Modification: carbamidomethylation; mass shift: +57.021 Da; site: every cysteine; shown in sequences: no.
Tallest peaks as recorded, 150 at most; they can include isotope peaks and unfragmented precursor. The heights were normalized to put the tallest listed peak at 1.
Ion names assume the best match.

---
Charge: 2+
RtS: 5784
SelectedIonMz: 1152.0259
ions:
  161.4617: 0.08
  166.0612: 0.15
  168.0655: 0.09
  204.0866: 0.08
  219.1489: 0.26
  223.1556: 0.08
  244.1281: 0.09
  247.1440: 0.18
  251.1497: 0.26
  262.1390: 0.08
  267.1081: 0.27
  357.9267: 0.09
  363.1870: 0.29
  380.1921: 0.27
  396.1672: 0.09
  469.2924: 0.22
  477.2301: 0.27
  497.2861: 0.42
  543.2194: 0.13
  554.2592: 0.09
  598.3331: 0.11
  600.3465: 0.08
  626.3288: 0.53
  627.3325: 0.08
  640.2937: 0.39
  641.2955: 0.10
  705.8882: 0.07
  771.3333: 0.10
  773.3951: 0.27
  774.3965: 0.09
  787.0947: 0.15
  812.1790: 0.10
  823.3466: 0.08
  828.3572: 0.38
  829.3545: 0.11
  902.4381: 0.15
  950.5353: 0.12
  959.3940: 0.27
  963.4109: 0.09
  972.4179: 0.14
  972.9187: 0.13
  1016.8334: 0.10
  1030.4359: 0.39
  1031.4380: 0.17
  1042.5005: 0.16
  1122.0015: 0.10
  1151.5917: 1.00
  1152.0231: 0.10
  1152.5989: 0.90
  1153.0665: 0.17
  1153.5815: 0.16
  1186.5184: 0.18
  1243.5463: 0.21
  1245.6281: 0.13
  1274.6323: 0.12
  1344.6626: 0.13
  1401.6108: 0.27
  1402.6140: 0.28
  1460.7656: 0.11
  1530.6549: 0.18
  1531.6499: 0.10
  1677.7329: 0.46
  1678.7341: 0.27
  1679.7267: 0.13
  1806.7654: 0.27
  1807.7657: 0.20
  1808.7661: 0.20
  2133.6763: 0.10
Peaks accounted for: y2 (262.1390), y3 (363.1870), y4 (477.2301), y5 (640.2937), y6 (771.3333), y7 (828.3572), y8 (959.3940), y9 (1030.4359), y11 (1186.5184), y12 (1243.5463), y14 (1401.6108), y15 (1530.6549), y16 (1677.7329), y17 (1806.7654), y18²⁺ (972.4179), b2 (247.1440), b4 (497.2861), b5 (626.3288), b6 (773.3951), b7 (902.4381), b13 (1344.6626), y2-H2O (244.1281), y18-H2O²⁺ (963.4109), b9-H2O (1042.5005), a2 (219.1489), a4 (469.2924), a5 (598.3331), precursor²⁺ (1152.0231), internal-IH-CO (223.1556), internal-IH (251.1497), internal-HE (267.1081), internal-IHE (380.1921), internal-HEFE (543.2194), b5 isotope (627.3325), y5 isotope (641.2955), b6 isotope (774.3965), y7 isotope (829.3545), y18²⁺ isotope (972.9187), y9 isotope (1031.4380), y14 isotope (1402.6140), y15 isotope (1531.6499), y16 isotope (1678.7341), y16 2nd isotope (1679.7267), y17 isotope (1807.7657), y17 2nd isotope (1808.7661)
Putative IDs:
#1 FVIHEFEGTGGVAMGMYNTDK [very strong]
Molecular formula: C102H151N25O32S2
Theoretical neutral mass: 2302.0398 Da
Precursor error: -1.1 ppm
Intensity explained: 70%
Species: Dicentrarchus labrax
Observed mass: 2302.037 Da
Order not shown by the fragments: F1-V2, G8-T9, G11-V12, D20-K21

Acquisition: The material is from Dicentrarchus labrax. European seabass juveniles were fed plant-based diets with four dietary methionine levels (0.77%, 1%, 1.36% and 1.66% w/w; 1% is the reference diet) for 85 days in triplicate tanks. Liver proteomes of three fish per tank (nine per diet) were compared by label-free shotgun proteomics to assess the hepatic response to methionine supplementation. Experimental condition: material: liver; time: 85 days of feeding. Proteins were cut into peptides with trypsin. Note that the instrument was Q Exactive.